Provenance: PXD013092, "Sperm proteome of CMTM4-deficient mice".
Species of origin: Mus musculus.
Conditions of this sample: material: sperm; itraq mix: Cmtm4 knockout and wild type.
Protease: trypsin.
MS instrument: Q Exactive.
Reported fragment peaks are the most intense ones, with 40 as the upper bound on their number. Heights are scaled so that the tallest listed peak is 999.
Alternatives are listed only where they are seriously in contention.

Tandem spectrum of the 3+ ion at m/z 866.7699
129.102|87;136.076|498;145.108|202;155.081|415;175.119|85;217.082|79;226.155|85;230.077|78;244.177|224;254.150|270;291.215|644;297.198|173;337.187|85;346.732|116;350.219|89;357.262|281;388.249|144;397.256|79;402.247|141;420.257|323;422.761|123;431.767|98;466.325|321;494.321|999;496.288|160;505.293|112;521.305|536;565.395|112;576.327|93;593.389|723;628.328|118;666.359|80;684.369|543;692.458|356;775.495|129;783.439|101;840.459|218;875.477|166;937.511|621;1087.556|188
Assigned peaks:
- 136.076: imm(Y)
- 145.108: tag ion
- 155.081: int PG
- 217.082: int SE
- 230.077: int DN
- 244.177: b1
- 254.150: int PGV
- 291.215: y1
- 297.198: b4(2+)
- 346.732: b5(2+)
- 350.219: int IHV
- 357.262: b2
- 388.249: b6-18(2+)
- 397.256: b6(2+)
- 402.247: y2-18
- 420.257: y2
- 431.767: b7-18(2+)
- 466.325: a3
- 494.321: b3
- 496.288: b8-18(2+)
- 505.293: b8(2+)
- 521.305: y3
- 565.395: a4
- 593.389: b4
- 628.328: b10(2+)
- 666.359: y4-18
- 684.369: y4
- 692.458: b5
- 775.495: b6-18
- 783.439: y5
- 840.459: y6
- 937.511: y7
Best hit: [iTRAQ4plex]-VIHVVTSEMDNYEPGVYTEK[iTRAQ4plex] 0.99
Elemental formula: C110[13C]6H180N26[15N]2O37S | Explained intensity: 91% | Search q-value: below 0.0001 | From protein: Catenin alpha-1 (Ctnna1, P26231) | Location: 552-571